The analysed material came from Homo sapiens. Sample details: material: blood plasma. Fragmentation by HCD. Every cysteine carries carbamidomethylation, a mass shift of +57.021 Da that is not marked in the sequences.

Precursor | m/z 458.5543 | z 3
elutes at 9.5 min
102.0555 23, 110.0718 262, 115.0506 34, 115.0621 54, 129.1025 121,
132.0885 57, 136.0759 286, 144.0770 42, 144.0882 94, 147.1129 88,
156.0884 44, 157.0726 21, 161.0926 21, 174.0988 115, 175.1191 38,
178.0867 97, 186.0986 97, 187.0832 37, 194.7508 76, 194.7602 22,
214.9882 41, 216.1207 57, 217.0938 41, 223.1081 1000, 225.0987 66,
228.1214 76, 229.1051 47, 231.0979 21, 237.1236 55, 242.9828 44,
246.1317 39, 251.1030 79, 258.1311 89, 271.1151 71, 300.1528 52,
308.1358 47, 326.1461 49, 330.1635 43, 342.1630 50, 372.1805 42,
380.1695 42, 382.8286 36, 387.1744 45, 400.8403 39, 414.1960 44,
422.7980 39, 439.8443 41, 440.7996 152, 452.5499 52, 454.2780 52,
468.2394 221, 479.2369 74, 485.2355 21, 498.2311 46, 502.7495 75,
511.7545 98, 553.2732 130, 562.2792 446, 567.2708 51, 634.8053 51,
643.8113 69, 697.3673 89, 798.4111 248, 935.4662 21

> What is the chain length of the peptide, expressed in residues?
It contains 12 residues.

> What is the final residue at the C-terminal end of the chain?
The residue is glycine (G).

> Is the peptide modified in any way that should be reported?
Negative.

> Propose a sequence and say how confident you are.
* SYTSHTNEIHKG (near certain)

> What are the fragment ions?
454.28 -> y4, 697.37 -> y6, 798.41 -> y7, 935.47 -> y8, 468.24 -> y8^2, 511.75 -> y9^2, 562.28 -> y10^2, 643.81 -> y11^2, 251.10 -> b2, 502.75 -> y9-H2O^2, 553.27 -> y10-H2O^2, 634.81 -> y11-H2O^2, 223.11 -> a2, 452.55 -> p-H2O^3, 225.10 -> int SH, 308.14 -> int TSH-H2O, 326.15 -> int TSH, 102.06 -> E immonium, 110.07 -> H immonium, 136.08 -> Y immonium

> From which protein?
Complement component C7 (C7, P10643), residues 234 to 245.

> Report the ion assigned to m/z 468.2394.
m/z 468.2394 represents y8^2, namely the last 8 residues (HTNEIHKG), charge 2+.